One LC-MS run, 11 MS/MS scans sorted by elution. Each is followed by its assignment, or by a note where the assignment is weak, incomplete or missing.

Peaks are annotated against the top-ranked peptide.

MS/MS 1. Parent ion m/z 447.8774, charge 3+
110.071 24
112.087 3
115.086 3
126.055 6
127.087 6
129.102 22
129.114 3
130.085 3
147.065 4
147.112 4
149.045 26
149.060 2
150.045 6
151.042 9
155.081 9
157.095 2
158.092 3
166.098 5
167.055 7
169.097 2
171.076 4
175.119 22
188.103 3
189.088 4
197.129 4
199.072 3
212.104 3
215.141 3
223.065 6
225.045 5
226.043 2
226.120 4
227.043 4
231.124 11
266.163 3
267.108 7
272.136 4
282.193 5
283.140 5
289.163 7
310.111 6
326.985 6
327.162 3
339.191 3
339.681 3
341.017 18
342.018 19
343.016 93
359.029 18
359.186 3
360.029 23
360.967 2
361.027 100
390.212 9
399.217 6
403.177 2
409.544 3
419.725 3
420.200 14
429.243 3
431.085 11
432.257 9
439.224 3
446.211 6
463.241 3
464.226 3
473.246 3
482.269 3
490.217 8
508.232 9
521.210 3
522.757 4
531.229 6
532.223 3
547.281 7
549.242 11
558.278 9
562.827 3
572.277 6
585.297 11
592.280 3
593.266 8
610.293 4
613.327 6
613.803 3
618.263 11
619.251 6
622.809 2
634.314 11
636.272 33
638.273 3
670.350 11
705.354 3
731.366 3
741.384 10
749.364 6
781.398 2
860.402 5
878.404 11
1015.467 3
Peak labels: 175.119 (y1+ +R), 289.163 (y2+ +N), 420.200 (y3+ +M), 549.242 (y4+ +E), 636.272 (y5+ +S), 749.364 (y6+ +I), 878.404 (y7+ +E), 1015.467 (y8+ +H), 508.232 (y8++), 572.277 (y9++ +K), 622.809 (y10++ +T), 199.072 (b2+ +N(-17.03)T), 327.162 (b3+ +K), 464.226 (b4+ +H), 593.266 (b5+ +E), 158.092 (y1-NH3+), 272.136 (y2-NH3+), 403.177 (y3-NH3+), 531.229 (y4-H2O+), 532.223 (y4-NH3+), 618.263 (y5-H2O+), 619.251 (y5-NH3+), 860.402 (y7-H2O+), 613.803 (y10-H2O++), 155.081 (b3-H2O++), 446.211 (b4-H2O+), 171.076 (a2+), 110.071 (immonium H), 112.087 (immonium R-NH3), 129.114 (immonium R)
Interpretation: N(-17.03)TKHEISEMNR
Reliability: 90%
Precursor neutral mass: 1340.610 Da

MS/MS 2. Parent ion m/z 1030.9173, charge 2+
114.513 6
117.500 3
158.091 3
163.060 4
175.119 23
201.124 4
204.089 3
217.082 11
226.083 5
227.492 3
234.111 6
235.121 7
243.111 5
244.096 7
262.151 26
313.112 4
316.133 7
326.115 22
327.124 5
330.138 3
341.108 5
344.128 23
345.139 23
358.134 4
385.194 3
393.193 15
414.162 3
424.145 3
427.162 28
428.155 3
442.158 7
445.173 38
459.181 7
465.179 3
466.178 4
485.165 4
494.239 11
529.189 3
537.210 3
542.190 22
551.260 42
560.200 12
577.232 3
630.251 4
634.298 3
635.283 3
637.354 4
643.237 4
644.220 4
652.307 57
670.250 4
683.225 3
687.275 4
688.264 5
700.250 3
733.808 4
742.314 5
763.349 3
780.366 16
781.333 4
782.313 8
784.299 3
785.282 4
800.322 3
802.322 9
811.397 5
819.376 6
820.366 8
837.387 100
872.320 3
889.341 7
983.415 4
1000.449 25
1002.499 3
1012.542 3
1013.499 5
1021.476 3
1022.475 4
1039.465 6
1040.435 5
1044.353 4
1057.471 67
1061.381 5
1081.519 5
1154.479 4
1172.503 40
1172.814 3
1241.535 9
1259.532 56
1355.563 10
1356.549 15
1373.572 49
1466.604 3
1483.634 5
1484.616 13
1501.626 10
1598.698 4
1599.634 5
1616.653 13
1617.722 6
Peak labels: 175.119 (y1+ +R), 262.151 (y2+ +S), 393.193 (y3+ +M), 494.239 (y4+ +T), 551.260 (y5+ +G), 652.307 (y6+ +T), 780.366 (y7+ +Q), 837.387 (y8+ +G), 1000.449 (y9+ +Y), 1057.471 (y10+ +G), 1172.503 (y11+ +D), 1259.532 (y12+ +S), 1373.572 (y13+ +N), 1501.626 (y14+ +Q), 1616.653 (y15+ +D), 344.128 (b3+ +C(+39.99)TV), 445.173 (b4+ +T), 560.200 (b5+ +D), 688.264 (b6+ +Q), 889.341 (b8+ +NS), 1061.381 (b10+ +DG), 158.091 (y1-NH3+), 634.298 (y6-H2O+), 635.283 (y6-NH3+), 819.376 (y8-H2O+), 820.366 (y8-NH3+), 983.415 (y9-NH3+), 1039.465 (y10-H2O+), 1040.435 (y10-NH3+), 1154.479 (y11-H2O+), 1355.563 (y13-H2O+), 1356.549 (y13-NH3+), 1484.616 (y14-NH3+), 742.314 (y14-H2O++), 1599.634 (y15-NH3+), 800.322 (y15-NH3++), 326.115 (b3-H2O+), 427.162 (b4-H2O+), 542.190 (b5-H2O+), 670.250 (b6-H2O+), 784.299 (b7-H2O+), 785.282 (b7-NH3+), 1044.353 (b10-NH3+), 316.133 (a3+), 201.124 (TV internal), 217.082 (TD internal), 330.138 (QNS internal), 345.139 (TDQ internal), 358.134 (DQN internal), 459.181 (TDQN internal)
Interpretation: C(+39.99)TVTDQNSDGYGQTGTMSR
Reliability: 70%
Precursor neutral mass: 2059.820 Da

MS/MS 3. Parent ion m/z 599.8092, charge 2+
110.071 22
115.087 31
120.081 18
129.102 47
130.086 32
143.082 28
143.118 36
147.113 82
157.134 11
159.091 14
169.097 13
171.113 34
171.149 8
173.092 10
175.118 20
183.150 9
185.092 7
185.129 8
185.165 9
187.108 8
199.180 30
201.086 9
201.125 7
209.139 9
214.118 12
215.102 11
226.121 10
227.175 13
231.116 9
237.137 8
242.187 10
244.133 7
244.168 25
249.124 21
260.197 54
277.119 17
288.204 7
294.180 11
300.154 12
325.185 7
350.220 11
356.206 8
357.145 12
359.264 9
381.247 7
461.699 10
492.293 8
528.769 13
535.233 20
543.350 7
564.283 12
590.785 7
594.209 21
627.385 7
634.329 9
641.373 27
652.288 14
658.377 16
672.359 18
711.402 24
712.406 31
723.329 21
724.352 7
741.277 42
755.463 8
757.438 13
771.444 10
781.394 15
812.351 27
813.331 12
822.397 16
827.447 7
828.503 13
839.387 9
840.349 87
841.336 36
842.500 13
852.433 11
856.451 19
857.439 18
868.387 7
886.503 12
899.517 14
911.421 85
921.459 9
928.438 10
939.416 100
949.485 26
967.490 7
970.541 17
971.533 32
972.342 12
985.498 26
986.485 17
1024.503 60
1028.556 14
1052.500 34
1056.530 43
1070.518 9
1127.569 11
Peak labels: 147.113 (y1+ +K), 260.197 (y2+ +L), 359.264 (y3+ +V), 856.451 (y7+), 985.498 (y8+ +E), 1056.530 (y9+ +A), 528.769 (y9++), 1127.569 (y10+ +A), 564.283 (y10++), 143.082 (b2+ +AA), 214.118 (b3+ +A), 594.209 (b6+ +END(+21.98)), 741.277 (b7+ +F), 840.349 (b8+ +V), 939.416 (b9+ +V), 1052.500 (b10+ +L), 129.102 (y1-H2O+), 130.086 (y1-NH3+), 242.187 (y2-H2O+), 967.490 (y8-H2O+), 115.087 (a2+), 812.351 (a8+), 911.421 (a9+), 1024.503 (a10+), 120.081 (immonium F)
Interpretation: AAAENDFVVLK with a sodium ion in place of a proton (+21.982 Da); the site is not settled
Reliability: 90%
Source protein: KRT4 protein (KRT4, A4IFP2)
Precursor neutral mass: 1197.604 Da

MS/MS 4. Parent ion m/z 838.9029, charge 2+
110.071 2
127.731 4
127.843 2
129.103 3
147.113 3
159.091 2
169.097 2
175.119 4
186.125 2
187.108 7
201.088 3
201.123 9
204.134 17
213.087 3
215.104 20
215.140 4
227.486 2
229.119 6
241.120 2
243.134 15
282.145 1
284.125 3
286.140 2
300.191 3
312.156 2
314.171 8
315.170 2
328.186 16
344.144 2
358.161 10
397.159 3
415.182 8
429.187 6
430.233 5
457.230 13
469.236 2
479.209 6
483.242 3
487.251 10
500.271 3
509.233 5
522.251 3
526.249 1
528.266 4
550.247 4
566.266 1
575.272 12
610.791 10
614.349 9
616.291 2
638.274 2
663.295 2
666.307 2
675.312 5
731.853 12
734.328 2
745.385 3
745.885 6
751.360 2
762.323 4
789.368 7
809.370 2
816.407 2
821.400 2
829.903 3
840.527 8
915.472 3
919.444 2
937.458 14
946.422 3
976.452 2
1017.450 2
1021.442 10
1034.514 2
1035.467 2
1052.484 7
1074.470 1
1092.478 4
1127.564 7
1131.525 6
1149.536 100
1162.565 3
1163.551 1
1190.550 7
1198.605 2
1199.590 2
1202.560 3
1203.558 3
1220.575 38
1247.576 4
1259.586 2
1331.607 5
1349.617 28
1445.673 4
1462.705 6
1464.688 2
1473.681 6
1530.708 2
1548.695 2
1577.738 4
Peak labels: 147.113 (y1+ +K), 204.134 (y2+ +G), 430.233 (y4+ +PE), 487.251 (y5+ +G), 616.291 (y6+ +E), 816.407 (y8+ +SL), 915.472 (y9+ +V), 1052.484 (y10+ +D(+21.98)), 1149.536 (y11+ +P), 575.272 (y11++), 1220.575 (y12+ +A), 610.791 (y12++), 1349.617 (y13+ +E), 675.312 (y13++), 1462.705 (y14+ +I), 731.853 (y14++), 1577.738 (y15+ +D), 789.368 (y15++), 215.104 (b2+ +VD), 328.186 (b3+ +I), 457.230 (b4+ +E), 528.266 (b5+ +A), 762.323 (b7+ +PD(+21.98)), 1190.550 (b11+), 1247.576 (b12+ +G), 1473.681 (b14+ +PE), 1530.708 (b15+ +G), 129.103 (y1-H2O+), 186.125 (y2-H2O+), 315.170 (y3-H2O+), 469.236 (y5-H2O+), 1035.467 (y10-NH3+), 1131.525 (y11-H2O+), 566.266 (y11-H2O++), 1202.560 (y12-H2O+), 1203.558 (y12-NH3+), 1331.607 (y13-H2O+), 666.307 (y13-H2O++), 1445.673 (y14-NH3+), 187.108 (a2+), 300.191 (a3+), 500.271 (a5+), 734.328 (a7+), 1162.565 (a11+), 829.903 (parent-H2O++), 169.097 (AP internal), 201.088 (EA internal), 201.123 (SL internal), 215.140 (IE-CO internal), 229.119 (DI internal), 243.134 (IE internal), 284.125 (EGP internal), 314.171 (IEA internal), 358.161 (DIE internal), 663.295 (PD(+21.98)VSLE internal)
Interpretation: VDIEAPDVSLEGPEGK plus a sodium ion in place of a proton (+21.982 Da), site not determined
Reliability: 90%
Source protein: AHNAK nucleoprotein (AHNAK, A0A3Q1NE82)
Precursor neutral mass: 1675.791 Da

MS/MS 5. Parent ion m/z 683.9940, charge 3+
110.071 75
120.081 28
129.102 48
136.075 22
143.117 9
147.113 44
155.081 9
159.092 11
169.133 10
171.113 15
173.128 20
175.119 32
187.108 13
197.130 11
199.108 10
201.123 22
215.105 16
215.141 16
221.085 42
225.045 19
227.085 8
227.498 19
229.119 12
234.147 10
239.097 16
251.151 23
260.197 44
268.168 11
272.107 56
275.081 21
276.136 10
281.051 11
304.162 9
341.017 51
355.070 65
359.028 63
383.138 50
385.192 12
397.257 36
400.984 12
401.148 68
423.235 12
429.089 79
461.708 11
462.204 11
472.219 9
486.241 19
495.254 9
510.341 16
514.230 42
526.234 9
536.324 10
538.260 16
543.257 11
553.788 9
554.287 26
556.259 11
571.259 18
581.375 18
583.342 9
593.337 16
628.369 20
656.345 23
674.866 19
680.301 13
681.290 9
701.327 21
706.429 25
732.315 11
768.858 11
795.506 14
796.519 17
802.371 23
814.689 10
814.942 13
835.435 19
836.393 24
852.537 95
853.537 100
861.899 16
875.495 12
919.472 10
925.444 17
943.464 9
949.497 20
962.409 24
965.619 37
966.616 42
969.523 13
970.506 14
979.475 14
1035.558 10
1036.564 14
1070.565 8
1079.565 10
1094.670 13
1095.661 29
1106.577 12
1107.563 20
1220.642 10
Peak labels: 147.113 (y1+ +K), 260.197 (y2+ +L), 397.257 (y3+ +H), 583.342 (y4+ +W), 495.254 (y8++), 768.858 (y13++), 861.899 (y15++ +DA), 215.105 (b2+ +VD), 962.409 (b9+), 129.102 (y1-H2O+), 486.241 (y8-H2O++), 1070.565 (y9-H2O+), 187.108 (a2+), 110.071 (immonium H), 159.092 (immonium W)
Interpretation: VDIDAPDVDVHGPDWHLK with a sodium ion in place of a proton (+21.982 Da) (unlocalised)
Reliability: 40%
Precursor neutral mass: 2048.960 Da

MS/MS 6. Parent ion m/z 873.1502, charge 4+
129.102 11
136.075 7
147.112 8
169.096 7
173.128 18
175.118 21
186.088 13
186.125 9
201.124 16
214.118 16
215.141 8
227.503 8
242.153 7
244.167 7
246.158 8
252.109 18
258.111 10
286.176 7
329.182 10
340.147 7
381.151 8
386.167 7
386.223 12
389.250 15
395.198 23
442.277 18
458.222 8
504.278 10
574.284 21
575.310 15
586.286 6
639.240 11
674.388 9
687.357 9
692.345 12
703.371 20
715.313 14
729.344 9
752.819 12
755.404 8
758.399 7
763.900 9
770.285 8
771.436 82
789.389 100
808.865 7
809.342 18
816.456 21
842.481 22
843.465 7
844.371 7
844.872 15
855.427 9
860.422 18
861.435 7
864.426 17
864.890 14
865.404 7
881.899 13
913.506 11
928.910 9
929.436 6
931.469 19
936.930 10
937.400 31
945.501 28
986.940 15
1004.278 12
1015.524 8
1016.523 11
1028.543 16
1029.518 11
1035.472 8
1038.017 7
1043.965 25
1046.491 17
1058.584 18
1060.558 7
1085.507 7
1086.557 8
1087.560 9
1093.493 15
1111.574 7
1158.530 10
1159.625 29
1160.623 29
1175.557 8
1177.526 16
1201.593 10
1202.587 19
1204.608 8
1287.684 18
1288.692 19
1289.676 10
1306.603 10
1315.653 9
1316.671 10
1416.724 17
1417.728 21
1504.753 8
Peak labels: 175.118 (y1+ +R), 389.250 (y3+ +LT), 504.278 (y4+ +D), 674.388 (y6+ +AV), 771.436 (y7+ +P), 386.223 (y7++), 842.481 (y8+ +A), 913.506 (y9+ +A), 1028.543 (y10+ +D), 1175.557 (y11+ +M(+15.99)), 252.109 (b2+ +NH), 381.151 (b3+ +E), 639.240 (b5+ +EE), 770.285 (b6+ +M), 752.819 (b12++), 809.342 (b13++ +L), 844.872 (b14++ +A), 937.400 (b16++ +GQ), 986.940 (b17++ +V), 1043.965 (b18++ +N), 1093.493 (b19++ +V), 729.344 (b19+++), 186.125 (y3-H2O++), 329.182 (y6-NH3++), 1111.574 (y11-CH4SO+), 1158.530 (y11-NH3+), 864.426 (y16-NH3++), 258.111 (DAA internal)
Interpretation: NHEEEMKEFSN(+0.98)QLAGQVNVEM(+15.99)DAAPAVDLTR
Reliability: 75%
Alternatives: NHEEEMKEFSNQ(+0.98)LAGQVNVEM(+15.99)DAAPAVDLTR (confidence 15%)
Source protein: KRT15 protein (KRT15, Q17QL7)
Precursor neutral mass: 3488.572 Da

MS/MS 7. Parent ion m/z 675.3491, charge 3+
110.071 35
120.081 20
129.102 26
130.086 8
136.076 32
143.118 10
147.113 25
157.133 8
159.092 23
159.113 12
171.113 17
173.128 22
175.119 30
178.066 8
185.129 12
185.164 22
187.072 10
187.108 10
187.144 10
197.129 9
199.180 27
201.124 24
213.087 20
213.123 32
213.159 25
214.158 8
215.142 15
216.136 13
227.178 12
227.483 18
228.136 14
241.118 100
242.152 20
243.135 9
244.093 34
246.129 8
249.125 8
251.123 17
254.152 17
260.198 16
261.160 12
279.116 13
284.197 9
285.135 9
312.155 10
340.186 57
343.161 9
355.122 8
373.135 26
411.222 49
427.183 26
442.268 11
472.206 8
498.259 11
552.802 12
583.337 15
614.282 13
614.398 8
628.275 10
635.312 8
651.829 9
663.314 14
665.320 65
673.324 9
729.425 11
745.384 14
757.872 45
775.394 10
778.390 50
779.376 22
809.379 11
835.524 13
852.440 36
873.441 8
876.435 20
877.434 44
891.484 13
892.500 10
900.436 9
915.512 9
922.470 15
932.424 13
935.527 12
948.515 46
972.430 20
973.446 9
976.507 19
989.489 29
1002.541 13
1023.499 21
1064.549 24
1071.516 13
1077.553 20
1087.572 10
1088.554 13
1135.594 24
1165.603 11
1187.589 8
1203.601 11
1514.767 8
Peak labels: 147.113 (y1+ +K), 260.198 (y2+ +L), 583.337 (y4+ +WH), 852.440 (y7+ +GPD), 989.489 (y8+ +H), 1088.554 (y9+ +V), 1203.601 (y10+ +D), 651.829 (y11++ +V), 1514.767 (y13+ +PD), 757.872 (y13++), 241.118 (b2+ +(+26.02)-VD), 340.186 (b3+ +V), 411.222 (b4+ +A), 129.102 (y1-H2O+), 130.086 (y1-NH3+), 778.390 (y6-NH3+), 1071.516 (y9-NH3+), 213.123 (a2+), 312.155 (VPD internal), 427.183 (PDVD internal), 663.314 (PDVDVH internal), 110.071 (immonium H), 159.092 (immonium W)
Interpretation: (+26.02)-VDVAVPDVDVHGPDWHLK
Reliability: 90%
Source protein: AHNAK nucleoprotein (AHNAK, A0A3Q1NE82)
Precursor neutral mass: 2023.025 Da

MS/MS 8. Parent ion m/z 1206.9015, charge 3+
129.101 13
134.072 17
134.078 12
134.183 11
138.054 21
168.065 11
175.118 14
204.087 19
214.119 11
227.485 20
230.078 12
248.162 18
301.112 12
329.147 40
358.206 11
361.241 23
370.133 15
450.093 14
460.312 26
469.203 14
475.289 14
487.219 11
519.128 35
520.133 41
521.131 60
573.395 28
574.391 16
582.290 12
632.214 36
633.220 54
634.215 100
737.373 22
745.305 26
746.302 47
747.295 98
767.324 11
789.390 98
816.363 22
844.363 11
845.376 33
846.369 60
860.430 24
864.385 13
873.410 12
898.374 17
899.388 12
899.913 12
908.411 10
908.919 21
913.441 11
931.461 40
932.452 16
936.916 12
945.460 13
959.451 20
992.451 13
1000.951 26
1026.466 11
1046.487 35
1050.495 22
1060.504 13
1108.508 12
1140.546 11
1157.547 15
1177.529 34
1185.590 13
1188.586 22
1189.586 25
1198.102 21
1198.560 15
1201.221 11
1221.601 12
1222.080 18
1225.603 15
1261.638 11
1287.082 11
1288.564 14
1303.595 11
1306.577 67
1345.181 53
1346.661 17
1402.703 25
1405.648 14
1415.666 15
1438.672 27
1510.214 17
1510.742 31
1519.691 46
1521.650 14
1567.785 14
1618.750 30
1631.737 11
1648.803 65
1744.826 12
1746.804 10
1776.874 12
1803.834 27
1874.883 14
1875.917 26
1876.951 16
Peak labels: 175.118 (y1+ +R), 1177.529 (y11+), 1306.577 (y12+ +E), 1405.648 (y13+ +V), 1519.691 (y14+ +N), 1618.750 (y15+ +V), 1746.804 (y16+ +Q), 1803.834 (y17+ +G), 1874.883 (y18+ +A), 767.324 (b6+), 898.374 (b7+ +M), 1026.466 (b8+ +K), 1631.737 (b13+), 816.363 (b13++), 1744.826 (b14+ +L), 908.411 (b15++ +A), 936.916 (b16++ +G), 1000.951 (b17++ +Q), 1050.495 (b18++ +V), 1288.564 (y12-H2O+), 864.385 (b14-NH3++), 899.913 (b15-NH3++), 992.451 (b17-NH3++), 1201.221 (parent-NH3+++), 908.919 (b15++ iso1)
Interpretation: KNHEEEMKEFSNQLAGQVNVEM(+15.99)DAAP(+15.99)GVDLTR
Reliability: 35%
Precursor neutral mass: 3617.683 Da

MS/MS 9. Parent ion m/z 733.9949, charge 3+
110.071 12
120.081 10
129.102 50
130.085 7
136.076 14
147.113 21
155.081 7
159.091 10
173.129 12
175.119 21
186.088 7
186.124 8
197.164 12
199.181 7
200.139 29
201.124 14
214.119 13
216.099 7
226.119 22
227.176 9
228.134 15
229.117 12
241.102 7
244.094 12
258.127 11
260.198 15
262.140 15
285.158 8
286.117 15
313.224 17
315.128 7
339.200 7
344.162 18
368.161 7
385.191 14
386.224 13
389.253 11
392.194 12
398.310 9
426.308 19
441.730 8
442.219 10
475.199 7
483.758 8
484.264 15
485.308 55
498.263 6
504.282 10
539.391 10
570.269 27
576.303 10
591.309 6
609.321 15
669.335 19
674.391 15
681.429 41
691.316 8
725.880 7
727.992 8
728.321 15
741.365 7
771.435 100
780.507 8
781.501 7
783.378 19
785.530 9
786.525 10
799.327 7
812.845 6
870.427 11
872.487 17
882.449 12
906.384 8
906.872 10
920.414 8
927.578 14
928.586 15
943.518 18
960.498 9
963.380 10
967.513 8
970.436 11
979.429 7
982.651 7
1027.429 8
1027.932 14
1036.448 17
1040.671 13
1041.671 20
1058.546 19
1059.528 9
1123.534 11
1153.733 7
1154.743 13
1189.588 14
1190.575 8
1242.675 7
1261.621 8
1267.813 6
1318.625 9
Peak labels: 147.113 (y1+ +K), 262.140 (y2+ +D), 576.303 (y5+ +TNV), 691.316 (y6+ +D), 979.429 (y17++), 1036.448 (y18++ +N), 870.427 (b8+), 812.845 (b14++), 1027.429 (b18++), 129.102 (y1-H2O+), 130.085 (y1-NH3+), 906.384 (y16-NH3++), 970.436 (y17-H2O++), 1027.932 (y18-NH3++), 226.119 (b2-NH3+), 727.992 (parent-H2O+++), 728.321 (parent-NH3+++)
Interpretation: KNEAAINEIMEDLDTNVDK and a calcium ion in place of two protons (+37.947 Da), position not fixed by the fragments
Reliability: 40%
Precursor neutral mass: 2198.963 Da

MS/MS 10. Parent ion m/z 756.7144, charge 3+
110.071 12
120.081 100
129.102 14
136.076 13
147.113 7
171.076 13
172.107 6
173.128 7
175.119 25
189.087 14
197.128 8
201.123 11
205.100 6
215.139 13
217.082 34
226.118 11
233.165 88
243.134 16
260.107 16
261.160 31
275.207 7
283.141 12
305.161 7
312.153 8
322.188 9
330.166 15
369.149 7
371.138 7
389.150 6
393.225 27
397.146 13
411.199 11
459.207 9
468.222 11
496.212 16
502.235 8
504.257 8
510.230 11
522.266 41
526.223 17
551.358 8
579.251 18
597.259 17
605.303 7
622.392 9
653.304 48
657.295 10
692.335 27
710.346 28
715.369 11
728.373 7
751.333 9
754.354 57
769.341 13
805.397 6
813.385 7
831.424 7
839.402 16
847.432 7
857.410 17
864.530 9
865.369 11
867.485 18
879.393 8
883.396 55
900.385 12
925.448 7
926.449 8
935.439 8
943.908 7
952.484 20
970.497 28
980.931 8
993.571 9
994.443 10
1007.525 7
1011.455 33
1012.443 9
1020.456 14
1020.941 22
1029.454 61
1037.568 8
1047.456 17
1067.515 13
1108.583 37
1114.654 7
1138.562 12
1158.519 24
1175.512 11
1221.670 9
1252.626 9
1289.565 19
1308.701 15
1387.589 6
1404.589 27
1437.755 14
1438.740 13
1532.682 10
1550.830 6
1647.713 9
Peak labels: 147.113 (y1+ +K), 275.207 (y2+ +K), 551.358 (y4+ +YL), 622.392 (y5+ +A), 864.530 (y7+ +EL), 993.571 (y8+ +E), 1108.583 (y9+ +N(+0.98)), 1221.670 (y10+ +L), 1308.701 (y11+ +S), 1437.755 (y12+ +E), 1550.830 (y13+ +I), 217.082 (b2+ +TD), 330.166 (b3+ +L), 459.207 (b4+ +E), 1047.456 (b9+), 129.102 (y1-H2O+), 831.424 (y14-NH3++), 312.153 (b3-H2O+), 813.385 (b7-H2O+), 1029.454 (b9-H2O+), 1387.589 (b12-NH3+), 189.087 (a2+), 136.076 (immonium Y)
Interpretation: TDLEMQIESLN(+0.98)EELAYLKK
Reliability: 99%
Precursor neutral mass: 2267.121 Da

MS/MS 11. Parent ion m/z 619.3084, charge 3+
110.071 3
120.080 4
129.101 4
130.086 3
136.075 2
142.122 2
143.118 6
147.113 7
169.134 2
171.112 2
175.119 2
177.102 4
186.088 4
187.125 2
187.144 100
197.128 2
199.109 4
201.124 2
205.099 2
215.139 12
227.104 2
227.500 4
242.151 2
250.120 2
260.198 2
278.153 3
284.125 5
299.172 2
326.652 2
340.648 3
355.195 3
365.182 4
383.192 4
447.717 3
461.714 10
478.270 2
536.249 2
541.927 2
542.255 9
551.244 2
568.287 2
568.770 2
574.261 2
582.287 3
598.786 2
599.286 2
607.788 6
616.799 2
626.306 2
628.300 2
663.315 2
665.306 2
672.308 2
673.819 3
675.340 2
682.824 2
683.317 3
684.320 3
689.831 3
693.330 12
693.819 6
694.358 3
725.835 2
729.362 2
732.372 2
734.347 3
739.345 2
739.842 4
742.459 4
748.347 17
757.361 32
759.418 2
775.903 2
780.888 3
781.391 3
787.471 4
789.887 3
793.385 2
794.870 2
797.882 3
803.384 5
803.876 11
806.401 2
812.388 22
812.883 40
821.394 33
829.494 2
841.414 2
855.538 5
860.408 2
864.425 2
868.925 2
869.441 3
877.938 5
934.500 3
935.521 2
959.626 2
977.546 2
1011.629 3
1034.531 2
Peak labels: 147.113 (y1+ +K), 278.153 (y2+ +M), 365.182 (y3+ +S), 478.270 (y4+ +L), 934.500 (y8+), 551.244 (y9++ +E(+37.95)), 607.788 (y10++ +I), 672.308 (y11++ +E), 757.361 (y13++ +GL), 821.394 (y14++ +Q), 877.938 (y15++ +L), 215.139 (b2+ +TL), 129.101 (y1-H2O+), 130.086 (y1-NH3+), 675.340 (y6-H2O+), 542.255 (y9-H2O++), 598.786 (y10-H2O++), 599.286 (y10-NH3++), 663.315 (y11-H2O++), 748.347 (y13-H2O++), 812.388 (y14-H2O++), 812.883 (y14-NH3++), 868.925 (y15-H2O++), 197.128 (b2-H2O+), 383.192 (b4-NH3+), 187.144 (a2+), 143.118 (GL-CO internal), 171.112 (GL internal), 186.088 (QG internal), 201.124 (LS internal), 242.151 (LQ internal), 299.172 (LQG internal)
Interpretation: TLQGLEIELQSQLSMK plus a calcium ion in place of two protons (+37.947 Da), site not determined
Reliability: 45%
Alternatives: TIQGLEIELQSQLSMK, carrying a calcium ion in place of two protons (+37.947 Da) at an undetermined site (confidence 45%)
Precursor neutral mass: 1854.903 Da

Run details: The sample is from Bos taurus. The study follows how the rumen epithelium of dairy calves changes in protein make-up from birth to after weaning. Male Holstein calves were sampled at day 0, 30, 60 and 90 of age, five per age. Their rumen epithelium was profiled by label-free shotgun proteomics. Conditions of this sample: strain: Holstein; material: rumen epithelium. Digested with trypsin. MS instrument: Q Exactive HF | fragmentation: HCD.